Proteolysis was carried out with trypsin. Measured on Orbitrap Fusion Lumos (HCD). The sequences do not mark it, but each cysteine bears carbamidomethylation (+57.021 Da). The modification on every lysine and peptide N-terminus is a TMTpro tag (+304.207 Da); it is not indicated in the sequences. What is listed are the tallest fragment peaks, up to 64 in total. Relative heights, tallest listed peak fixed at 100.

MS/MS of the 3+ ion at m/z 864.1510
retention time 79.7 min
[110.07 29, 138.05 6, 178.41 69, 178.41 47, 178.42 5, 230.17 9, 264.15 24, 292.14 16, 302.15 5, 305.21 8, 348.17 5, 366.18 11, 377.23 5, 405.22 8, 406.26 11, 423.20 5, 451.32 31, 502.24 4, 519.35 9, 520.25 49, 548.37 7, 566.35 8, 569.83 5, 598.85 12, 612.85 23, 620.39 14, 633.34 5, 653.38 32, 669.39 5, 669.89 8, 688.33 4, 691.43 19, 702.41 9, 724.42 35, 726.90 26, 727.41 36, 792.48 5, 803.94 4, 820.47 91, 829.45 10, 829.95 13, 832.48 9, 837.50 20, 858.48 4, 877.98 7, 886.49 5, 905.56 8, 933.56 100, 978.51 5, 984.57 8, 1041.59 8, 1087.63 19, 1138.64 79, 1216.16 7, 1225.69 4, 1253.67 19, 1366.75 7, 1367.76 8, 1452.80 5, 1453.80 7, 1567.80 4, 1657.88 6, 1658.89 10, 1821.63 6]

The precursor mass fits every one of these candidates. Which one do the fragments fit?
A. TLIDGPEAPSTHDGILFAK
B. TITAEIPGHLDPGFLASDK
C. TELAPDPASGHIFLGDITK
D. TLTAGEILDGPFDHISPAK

B

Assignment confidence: 99%
Annotated peaks: Imm-H = 110.07, int. PGH = 292.14, int. PGF = 302.15, cleaved tag = 305.21, int. HLD = 366.18, int. IPGH = 405.22, b1 = 406.26, int. GHLD = 423.20, y1 = 451.32, b2 = 519.35, int. PGHLD = 520.25, y2 = 566.35, y8(2+) = 569.83, b9(2+) = 612.85, b3 = 620.39, y3 = 653.38, b10(2+) = 669.39, b10(2+) 13C = 669.89, b4 = 691.43, y4 = 724.42, b11(2+) = 726.90, b11(2+) 13C = 727.41, a5 = 792.48, b13(2+) = 803.94, b5 = 820.47, y13(2+) = 829.45, y13(2+) 13C = 829.95, y5 = 837.50, precursor-NH3(3+) = 858.48, a6 = 905.56, b6 = 933.56, y6 = 984.57, y7 = 1041.59, b8 = 1087.63, y8 = 1138.64, y9 = 1253.67, y10 = 1366.75, y10 13C = 1367.76, b11 = 1452.80, b11 13C = 1453.80, y13 = 1657.88, y13 13C = 1658.89